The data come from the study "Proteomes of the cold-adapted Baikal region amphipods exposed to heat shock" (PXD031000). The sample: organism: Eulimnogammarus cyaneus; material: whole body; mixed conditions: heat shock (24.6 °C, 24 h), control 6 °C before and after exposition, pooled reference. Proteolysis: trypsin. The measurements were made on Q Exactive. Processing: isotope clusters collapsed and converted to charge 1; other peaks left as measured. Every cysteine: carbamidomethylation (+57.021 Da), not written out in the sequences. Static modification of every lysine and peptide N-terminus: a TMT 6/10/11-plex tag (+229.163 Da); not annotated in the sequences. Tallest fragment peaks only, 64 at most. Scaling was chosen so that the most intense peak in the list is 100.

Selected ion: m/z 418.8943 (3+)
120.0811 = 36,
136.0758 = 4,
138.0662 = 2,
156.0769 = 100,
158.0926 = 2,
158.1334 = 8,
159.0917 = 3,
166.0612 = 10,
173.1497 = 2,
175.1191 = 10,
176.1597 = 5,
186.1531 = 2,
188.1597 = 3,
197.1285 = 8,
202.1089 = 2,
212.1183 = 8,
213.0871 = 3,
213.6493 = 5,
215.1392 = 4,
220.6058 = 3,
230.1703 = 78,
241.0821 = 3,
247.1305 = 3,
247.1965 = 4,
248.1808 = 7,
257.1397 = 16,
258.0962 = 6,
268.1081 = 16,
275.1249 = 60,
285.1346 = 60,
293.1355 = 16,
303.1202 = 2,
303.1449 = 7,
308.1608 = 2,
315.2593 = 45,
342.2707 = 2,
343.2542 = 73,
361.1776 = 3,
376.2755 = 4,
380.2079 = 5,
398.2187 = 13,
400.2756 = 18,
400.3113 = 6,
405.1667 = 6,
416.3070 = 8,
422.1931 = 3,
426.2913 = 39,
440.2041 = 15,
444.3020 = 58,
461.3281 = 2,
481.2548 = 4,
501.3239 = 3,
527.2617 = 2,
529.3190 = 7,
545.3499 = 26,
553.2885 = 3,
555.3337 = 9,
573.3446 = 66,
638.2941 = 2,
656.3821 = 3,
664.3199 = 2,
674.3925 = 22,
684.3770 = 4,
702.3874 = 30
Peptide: ITEEIFHH
Match confidence: 0.99
Alternative assignments: none close
Mods: only the fixed ones | Cleavages seen: 7 of 7 | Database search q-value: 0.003 | Order not shown by the fragments: none
Peaks accounted for:
ion	m/z
y1	156.0769
y2	293.1355
y3	440.2041
y3^2	220.6058
y4	553.2885
b1	343.2542
b2	444.3020
b3	573.3446
b4	702.3874
y1-18	138.0662
y2-18	275.1249
y3-18	422.1931
y5-18	664.3199
b2-18	426.2913
b3-18	555.3337
b4-18	684.3770
a1	315.2593
a2	416.3070
a3	545.3499
a4	674.3925
int(FH-28)	257.1397
int(FH)	285.1346
int(IFH)	398.2187
int(EIFH)	527.2617
immonium F	120.0811
tag ion	230.1703